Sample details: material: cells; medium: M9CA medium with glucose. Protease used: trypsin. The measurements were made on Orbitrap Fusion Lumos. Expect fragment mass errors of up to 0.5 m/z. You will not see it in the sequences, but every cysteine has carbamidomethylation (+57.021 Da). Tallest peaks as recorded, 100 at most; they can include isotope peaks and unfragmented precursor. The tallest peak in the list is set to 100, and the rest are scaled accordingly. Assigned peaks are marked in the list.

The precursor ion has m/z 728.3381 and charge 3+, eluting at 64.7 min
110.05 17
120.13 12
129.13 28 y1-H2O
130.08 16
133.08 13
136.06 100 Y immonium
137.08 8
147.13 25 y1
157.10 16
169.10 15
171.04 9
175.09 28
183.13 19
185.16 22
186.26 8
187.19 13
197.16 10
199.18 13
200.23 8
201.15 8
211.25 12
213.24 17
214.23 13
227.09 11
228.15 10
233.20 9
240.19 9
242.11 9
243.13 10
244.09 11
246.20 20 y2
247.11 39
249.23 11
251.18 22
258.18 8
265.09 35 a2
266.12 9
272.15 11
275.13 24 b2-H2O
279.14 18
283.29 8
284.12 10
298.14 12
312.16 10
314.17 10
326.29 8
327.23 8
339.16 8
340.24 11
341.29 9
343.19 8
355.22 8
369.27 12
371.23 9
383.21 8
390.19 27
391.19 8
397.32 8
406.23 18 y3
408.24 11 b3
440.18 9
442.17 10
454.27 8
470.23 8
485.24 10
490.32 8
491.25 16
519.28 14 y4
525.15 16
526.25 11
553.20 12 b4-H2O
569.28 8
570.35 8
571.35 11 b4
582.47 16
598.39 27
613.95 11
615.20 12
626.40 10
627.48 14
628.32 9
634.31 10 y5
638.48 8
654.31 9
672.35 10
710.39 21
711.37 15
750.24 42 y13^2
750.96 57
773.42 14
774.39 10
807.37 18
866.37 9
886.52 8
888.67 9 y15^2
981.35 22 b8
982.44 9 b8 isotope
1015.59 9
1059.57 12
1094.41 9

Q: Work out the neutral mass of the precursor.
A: With 1.00728 as the proton mass, (m/z − 1.00728) × 3 = 2181.992 Da.

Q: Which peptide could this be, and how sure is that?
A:
- EYDYLPEAAREPDDLCVK [99%]

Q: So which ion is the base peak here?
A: m/z 136.06 is Y immonium: the immonium ion of tyrosine.